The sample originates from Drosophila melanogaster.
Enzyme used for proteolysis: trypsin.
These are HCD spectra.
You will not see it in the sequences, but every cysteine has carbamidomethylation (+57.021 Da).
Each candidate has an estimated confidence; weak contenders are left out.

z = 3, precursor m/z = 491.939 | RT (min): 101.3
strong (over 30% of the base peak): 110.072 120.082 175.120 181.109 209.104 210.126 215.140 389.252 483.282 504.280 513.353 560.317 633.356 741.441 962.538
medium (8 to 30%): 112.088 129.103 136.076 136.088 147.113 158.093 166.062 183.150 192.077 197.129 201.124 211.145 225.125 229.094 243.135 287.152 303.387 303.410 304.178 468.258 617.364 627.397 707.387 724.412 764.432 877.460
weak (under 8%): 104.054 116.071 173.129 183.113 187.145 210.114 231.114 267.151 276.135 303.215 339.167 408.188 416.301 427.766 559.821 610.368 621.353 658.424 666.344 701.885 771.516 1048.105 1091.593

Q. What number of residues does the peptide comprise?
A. Residue count: 12.

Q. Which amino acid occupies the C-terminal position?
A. Arginine, symbol R.

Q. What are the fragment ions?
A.
y1	175.12
y3	389.25
y4	504.28
y5	617.36
y6	764.43
y8	962.54
y9^2	559.82
y10^2	633.36
y11^2	701.89
y11^3	468.26
b2	209.10
y1-NH3	158.09
a2	181.11
internal TL-CO	187.15
internal TL-H2O	197.13
internal TL	215.14
internal FR	304.18
imm H	110.07
imm R-NH3	112.09
imm F	120.08

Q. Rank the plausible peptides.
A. AHFRPTFLDTLR
Reliability: high
Next best: none close